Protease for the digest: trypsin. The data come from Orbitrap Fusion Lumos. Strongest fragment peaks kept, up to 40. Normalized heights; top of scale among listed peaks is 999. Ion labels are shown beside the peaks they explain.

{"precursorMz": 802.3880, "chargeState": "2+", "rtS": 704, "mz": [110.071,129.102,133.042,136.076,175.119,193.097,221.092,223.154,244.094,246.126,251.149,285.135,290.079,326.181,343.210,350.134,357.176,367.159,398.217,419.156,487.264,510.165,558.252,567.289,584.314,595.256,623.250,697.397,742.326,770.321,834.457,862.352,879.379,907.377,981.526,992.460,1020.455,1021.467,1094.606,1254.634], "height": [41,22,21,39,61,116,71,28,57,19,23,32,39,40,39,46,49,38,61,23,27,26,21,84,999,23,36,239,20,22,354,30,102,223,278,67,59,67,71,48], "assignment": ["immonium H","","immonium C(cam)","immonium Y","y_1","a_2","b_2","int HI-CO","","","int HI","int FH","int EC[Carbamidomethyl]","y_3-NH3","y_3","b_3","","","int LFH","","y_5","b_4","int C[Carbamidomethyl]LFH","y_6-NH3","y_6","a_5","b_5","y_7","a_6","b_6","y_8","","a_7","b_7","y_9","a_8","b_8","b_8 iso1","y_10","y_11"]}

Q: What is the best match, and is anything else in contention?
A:
1) GYEC[Carbamidomethyl]LFHIPGSPAR [high, 99%]

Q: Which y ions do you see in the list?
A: y1, y3, y5, y6, y7, y8, y9, y10 and y11.

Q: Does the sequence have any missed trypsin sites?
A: Missed sites: 0.